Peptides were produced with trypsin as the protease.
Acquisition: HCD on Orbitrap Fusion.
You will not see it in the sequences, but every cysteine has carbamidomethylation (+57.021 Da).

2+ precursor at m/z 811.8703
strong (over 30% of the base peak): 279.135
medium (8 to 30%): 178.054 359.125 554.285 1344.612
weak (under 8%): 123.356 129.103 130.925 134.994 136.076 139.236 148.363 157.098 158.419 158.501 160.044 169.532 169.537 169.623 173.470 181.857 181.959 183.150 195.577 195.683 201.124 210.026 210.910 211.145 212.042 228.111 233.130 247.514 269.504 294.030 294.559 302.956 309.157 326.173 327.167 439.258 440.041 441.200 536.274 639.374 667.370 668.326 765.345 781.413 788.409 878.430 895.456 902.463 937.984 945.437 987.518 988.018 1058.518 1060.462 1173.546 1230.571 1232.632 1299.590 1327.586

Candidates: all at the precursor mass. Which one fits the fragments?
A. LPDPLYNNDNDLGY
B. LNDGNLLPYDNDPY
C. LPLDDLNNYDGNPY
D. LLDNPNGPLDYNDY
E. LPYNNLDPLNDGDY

Final answer: C, LPLDDLNNYDGNPY. Compare the matched b and y ions: 2 for A, 2 for B, 11 for C, 0 for D and 1 for E.

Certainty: confident, 99%
Annotation:
- 279.135: y2
- 211.145: b2
- 439.258: b4
- 554.285: b5
- 667.370: b6
- 781.413: b7
- 895.456: b8
- 1058.518: b9
- 1173.546: b10
- 1230.571: b11
- 1344.612: b12
- 536.274: b5-H2O
- 878.430: b8-NH3
- 1327.586: b12-NH3
- 183.150: a2
- 639.374: a6
- 326.173: int PLD
- 441.200: int PLDD
- 668.326: int PLDDLN
- 136.076: imm(Y)